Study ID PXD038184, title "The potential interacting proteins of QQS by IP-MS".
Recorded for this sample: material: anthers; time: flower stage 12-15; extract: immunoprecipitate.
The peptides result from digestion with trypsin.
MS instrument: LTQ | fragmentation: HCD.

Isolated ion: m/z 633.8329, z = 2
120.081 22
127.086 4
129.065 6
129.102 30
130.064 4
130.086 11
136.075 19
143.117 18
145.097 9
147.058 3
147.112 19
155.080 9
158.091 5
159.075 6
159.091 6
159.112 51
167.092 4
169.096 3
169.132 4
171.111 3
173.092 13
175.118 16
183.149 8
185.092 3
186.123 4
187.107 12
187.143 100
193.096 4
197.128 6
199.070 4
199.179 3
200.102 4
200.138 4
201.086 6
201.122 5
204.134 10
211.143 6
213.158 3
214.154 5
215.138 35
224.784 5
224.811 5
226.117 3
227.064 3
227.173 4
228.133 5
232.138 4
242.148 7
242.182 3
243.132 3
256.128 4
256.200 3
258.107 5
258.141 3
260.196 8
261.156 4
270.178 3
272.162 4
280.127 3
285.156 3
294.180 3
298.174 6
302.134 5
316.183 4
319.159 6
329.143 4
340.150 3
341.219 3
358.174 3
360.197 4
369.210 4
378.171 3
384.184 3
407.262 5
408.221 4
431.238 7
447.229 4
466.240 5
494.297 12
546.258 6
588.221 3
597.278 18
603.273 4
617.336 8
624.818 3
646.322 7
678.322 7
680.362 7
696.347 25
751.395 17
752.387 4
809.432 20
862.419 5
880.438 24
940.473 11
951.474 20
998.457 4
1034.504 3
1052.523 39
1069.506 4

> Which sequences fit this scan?
TLTAEAE[+57.0215]SFLK - good, 90%

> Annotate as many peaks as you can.
a2 = 187.143; y9 = 1052.523; b2 = 215.138; y1-H2O = 129.102; y7 = 880.438; imm(F) = 120.081; y8 = 951.474; y1 = 147.112; y6 = 751.395; y4 = 494.297; y1-NH3 = 130.086; y2 = 260.196; y5 = 680.362; b3-H2O = 298.174; b2-H2O = 197.128; int. TAE = 302.134; y3 = 407.262; y7-H2O = 862.419; b3 = 316.183; b4-H2O = 369.210; y9-H2O = 1034.504